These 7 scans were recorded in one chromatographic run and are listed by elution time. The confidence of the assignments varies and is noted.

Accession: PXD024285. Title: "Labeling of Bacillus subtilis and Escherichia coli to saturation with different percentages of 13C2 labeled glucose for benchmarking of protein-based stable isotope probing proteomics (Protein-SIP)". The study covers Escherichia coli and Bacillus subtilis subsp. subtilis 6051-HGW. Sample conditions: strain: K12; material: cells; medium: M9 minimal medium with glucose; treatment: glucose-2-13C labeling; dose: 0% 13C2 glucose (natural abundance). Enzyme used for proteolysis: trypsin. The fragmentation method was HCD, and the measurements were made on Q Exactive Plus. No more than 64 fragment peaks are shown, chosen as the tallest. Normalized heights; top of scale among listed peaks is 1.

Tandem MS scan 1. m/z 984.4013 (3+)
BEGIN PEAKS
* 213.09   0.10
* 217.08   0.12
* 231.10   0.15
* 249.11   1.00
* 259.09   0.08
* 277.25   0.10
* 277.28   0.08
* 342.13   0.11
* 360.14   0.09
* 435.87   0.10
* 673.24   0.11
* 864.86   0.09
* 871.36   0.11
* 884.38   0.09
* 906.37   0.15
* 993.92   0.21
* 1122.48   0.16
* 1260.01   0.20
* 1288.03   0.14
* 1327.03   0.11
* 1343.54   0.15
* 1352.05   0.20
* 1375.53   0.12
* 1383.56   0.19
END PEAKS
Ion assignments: -
Peptide call: no reliable match
Measured neutral mass: 2950.182 Da

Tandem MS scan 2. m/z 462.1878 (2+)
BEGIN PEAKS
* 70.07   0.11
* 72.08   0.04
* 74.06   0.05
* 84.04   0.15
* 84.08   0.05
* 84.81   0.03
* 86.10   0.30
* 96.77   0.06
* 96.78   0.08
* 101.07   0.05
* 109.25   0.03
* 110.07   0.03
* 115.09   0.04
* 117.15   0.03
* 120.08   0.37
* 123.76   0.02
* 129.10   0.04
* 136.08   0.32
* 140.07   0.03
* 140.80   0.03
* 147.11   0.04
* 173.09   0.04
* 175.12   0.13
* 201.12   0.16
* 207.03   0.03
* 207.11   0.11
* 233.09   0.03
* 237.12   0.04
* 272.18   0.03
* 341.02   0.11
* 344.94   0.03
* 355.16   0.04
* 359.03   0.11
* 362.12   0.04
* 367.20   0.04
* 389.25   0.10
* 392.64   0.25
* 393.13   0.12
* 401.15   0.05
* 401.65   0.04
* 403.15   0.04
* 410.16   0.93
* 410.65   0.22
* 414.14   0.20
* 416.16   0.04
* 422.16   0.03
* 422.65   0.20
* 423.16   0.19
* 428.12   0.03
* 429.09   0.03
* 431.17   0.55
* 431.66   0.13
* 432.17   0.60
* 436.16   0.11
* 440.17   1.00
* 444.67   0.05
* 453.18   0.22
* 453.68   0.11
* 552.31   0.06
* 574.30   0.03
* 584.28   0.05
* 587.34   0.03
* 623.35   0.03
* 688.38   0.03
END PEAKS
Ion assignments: -
Peptide call: unassigned
Measured neutral mass: 922.361 Da

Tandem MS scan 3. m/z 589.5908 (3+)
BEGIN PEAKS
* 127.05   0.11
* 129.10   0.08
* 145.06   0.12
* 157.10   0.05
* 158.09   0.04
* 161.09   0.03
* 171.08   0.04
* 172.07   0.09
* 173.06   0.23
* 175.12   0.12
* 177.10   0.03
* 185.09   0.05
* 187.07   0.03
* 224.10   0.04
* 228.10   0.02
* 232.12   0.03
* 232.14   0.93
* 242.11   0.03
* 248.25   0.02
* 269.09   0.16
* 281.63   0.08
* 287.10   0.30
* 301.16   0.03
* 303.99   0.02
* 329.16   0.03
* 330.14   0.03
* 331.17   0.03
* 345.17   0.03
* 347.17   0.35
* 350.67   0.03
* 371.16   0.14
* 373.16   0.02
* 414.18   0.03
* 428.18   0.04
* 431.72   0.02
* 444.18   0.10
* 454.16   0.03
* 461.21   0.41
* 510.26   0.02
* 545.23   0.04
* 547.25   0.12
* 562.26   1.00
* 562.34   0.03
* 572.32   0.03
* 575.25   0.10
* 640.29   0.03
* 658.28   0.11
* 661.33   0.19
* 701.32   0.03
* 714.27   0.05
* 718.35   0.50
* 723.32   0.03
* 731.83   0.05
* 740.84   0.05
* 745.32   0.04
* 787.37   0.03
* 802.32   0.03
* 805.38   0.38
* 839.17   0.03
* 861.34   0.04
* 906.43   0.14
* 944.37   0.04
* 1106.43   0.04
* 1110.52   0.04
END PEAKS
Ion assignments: -
Peptide call: no peptide assigned
Measured neutral mass: 1765.751 Da

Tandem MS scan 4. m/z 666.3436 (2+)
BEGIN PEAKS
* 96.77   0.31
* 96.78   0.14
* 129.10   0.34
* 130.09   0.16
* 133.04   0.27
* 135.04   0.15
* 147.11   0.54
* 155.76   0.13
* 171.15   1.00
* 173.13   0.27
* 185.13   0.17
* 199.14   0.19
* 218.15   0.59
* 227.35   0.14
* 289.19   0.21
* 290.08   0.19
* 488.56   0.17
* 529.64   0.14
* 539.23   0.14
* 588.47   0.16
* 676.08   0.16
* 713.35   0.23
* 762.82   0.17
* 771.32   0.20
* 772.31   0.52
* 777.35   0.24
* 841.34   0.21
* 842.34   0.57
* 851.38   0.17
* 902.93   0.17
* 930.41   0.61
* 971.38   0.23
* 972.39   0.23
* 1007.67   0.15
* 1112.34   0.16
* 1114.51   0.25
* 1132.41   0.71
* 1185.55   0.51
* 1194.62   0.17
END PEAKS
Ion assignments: 147.11 -> y1, 218.15 -> y2, 289.19 -> y3, 930.41 -> b8, 1185.55 -> b11, 129.10 -> y1-18, 130.09 -> y1-17, 173.13 -> a2
Peptide call: SLDEVRDDIAAK (0.55)
Measured neutral mass: 1330.673 Da

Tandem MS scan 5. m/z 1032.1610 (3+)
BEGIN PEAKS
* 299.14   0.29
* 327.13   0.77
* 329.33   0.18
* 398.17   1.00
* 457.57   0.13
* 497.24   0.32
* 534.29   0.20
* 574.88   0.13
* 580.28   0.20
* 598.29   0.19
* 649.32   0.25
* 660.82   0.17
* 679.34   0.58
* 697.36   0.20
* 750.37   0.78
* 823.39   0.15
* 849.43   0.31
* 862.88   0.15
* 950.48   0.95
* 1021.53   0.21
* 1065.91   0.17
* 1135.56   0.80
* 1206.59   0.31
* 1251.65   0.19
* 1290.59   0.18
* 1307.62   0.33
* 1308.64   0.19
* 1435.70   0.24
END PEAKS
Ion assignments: -
Peptide call: unidentified
Measured neutral mass: 3093.461 Da
Seems to contain ions of: YYAVTVANDGTVTMATGATANATVTDANTTK, charge 3, m/z 1031.83; its peaks: 327.13 -> b2, 398.17 -> b3, 497.24 -> b4, 534.29 -> y5, 598.29 -> b5, 649.32 -> y6, 697.36 -> b6, 849.43 -> y8, 950.48 -> y9, 1135.56 -> y11, 1435.70 -> y15

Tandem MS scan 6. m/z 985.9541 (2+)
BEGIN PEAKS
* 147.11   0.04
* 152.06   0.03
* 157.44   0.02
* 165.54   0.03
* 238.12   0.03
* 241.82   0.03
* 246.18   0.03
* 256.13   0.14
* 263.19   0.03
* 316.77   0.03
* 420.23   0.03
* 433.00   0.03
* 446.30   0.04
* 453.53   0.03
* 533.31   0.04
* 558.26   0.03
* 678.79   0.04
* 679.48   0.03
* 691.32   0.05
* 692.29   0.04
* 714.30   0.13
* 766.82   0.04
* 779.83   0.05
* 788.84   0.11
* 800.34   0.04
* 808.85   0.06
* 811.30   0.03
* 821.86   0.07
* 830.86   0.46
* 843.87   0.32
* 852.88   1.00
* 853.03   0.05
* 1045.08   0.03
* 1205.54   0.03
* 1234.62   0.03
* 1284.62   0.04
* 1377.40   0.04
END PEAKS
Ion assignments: -
Peptide call: no reliable match
Measured neutral mass: 1969.894 Da

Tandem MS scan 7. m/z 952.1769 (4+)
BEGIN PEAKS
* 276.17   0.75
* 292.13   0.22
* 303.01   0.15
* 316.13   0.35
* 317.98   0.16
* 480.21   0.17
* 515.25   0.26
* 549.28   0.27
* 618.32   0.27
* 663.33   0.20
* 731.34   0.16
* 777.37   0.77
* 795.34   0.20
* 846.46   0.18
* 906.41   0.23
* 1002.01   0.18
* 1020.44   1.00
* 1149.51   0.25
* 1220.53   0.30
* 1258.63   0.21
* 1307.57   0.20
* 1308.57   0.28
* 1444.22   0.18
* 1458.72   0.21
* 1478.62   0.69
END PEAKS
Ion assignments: -
Peptide call: unknown
Measured neutral mass: 3804.678 Da
Seems to contain ions of: GETQVTDQLTGYGQWEYQIQGNSAENENNSWTR, charge 4, m/z 951.67; its peaks: 276.17 -> y2, 515.25 -> b5, 549.28 -> y4, 777.37 -> y6, 906.41 -> y7, 1020.44 -> y8, 1220.53 -> y10, 1478.62 -> y13